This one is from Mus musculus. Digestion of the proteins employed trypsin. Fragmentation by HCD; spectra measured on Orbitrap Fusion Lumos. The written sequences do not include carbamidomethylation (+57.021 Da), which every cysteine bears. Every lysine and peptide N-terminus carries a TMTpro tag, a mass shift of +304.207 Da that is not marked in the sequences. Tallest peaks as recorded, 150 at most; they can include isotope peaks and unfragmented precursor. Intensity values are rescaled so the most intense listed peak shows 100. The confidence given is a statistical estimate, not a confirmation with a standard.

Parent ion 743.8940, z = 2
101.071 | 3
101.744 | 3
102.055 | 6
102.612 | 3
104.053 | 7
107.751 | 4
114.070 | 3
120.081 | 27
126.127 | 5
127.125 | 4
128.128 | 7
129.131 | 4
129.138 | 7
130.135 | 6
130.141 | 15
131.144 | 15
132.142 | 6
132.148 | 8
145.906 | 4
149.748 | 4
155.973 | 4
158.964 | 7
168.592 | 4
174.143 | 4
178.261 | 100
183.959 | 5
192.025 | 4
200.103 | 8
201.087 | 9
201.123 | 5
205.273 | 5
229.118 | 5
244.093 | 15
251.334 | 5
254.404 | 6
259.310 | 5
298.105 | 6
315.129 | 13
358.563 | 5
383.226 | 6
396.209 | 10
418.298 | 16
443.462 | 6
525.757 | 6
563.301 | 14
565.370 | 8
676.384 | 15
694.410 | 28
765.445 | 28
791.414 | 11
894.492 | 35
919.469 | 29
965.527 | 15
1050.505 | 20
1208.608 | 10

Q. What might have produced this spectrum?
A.
#1 LFEAEAQDLF (confident)

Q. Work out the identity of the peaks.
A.
- 101.071: imm. Q
- 102.055: imm. E
- 120.081: imm. F
- 126.127: tag reporter
- 127.125: tag reporter
- 128.128: tag reporter
- 129.131: tag reporter
- 129.138: tag reporter
- 130.135: tag reporter
- 130.141: tag reporter
- 131.144: tag reporter
- 132.142: tag reporter
- 132.148: tag reporter
- 315.129: int AQD
- 418.298: b1
- 565.370: b2
- 694.410: b3
- 765.445: b4
- 894.492: b5
- 965.527: b6
- 1208.608: b8